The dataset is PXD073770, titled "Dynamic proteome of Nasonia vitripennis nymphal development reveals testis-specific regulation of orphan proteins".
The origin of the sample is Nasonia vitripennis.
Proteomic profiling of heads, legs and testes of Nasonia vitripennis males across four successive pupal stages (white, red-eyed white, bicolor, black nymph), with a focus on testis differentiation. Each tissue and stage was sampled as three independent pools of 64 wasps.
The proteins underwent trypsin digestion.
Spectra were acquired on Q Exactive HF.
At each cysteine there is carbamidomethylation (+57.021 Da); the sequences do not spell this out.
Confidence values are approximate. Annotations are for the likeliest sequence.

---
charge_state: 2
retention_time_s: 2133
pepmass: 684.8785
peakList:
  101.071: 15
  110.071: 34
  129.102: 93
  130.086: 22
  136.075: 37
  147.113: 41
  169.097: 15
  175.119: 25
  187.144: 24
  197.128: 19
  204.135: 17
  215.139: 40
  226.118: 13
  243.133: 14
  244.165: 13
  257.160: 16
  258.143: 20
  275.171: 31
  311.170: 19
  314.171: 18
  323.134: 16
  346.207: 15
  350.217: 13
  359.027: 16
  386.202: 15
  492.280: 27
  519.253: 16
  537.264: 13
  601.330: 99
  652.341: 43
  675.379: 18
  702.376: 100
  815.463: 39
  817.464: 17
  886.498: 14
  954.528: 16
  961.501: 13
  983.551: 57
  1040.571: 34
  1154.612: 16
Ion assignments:
y1 +K	147.113
y2 +G	204.135
y3 +A	275.171
y4 +A	346.207
y7 +PSA	601.330
y8 +T	702.376
y9 +L	815.463
y10 +A	886.498
y11 +P	983.551
y11^2	492.280
y12 +G	1040.571
y13 +N	1154.612
b2 +LT	215.139
b4 +NG	386.202
y1-H2O	129.102
y1-NH3	130.086
y3-H2O	257.160
y3-NH3	258.143
b2-H2O	197.128
b3-H2O	311.170
b6-NH3	537.264
a2	187.144
PA internal	169.097
GPA internal	226.118
Rank 1: LTNGPALTPSAAAGK
P(correct): 0.99
Modified residues: none
Calculated monoisotopic mass: 1367.7409 Da
Matched intensity: 71%
Bond coverage: 11 of 14
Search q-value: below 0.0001
Precursor neutral mass: 1367.742 Da